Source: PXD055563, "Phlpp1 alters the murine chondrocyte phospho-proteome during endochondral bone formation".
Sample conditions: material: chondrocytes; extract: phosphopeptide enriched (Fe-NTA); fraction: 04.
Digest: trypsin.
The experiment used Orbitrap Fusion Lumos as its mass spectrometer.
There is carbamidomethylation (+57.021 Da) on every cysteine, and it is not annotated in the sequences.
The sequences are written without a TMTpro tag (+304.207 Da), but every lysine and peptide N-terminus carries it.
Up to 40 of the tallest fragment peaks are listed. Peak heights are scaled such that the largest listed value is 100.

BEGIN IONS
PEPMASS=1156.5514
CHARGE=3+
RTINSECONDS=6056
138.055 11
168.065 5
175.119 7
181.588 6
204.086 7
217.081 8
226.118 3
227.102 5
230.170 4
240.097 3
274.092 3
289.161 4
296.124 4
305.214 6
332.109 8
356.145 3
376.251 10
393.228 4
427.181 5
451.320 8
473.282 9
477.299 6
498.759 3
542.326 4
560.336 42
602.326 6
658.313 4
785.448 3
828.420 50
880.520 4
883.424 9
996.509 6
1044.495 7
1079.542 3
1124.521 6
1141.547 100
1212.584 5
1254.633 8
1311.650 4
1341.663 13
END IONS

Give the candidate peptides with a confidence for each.
ATT(+79.97)PQLTDVSEDLDQQSLPSEPEEALNR
Assignment confidence: 0.98
Alternatives: -

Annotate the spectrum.
y1+ at 175.119; internal-TD at 217.081; internal-PQ at 226.118; internal-EP at 227.102; y2+ at 289.161; whole tag at 305.214; internal-SED at 332.109; internal-EPE at 356.145; b1+ at 376.251; internal-PEEA at 427.181; y4+ at 473.282; b2+ at 477.299; b3-H3PO4+ at 560.336; y5+ at 602.326; b3+ at 658.313; b5-H3PO4+ at 785.448; y7+ at 828.420; b5+ at 883.424; b6+ at 996.509; y9+ at 1044.495; b7-H2O+ at 1079.542; y10-NH3+ at 1124.521; y10+ at 1141.547; b8+ at 1212.584; y11+ at 1254.633; b9+ at 1311.650; y12+ at 1341.663

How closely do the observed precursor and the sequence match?
The deviation from the calculated m/z of 1156.5511 is +0.3 ppm.

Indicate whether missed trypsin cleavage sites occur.
No missed sites.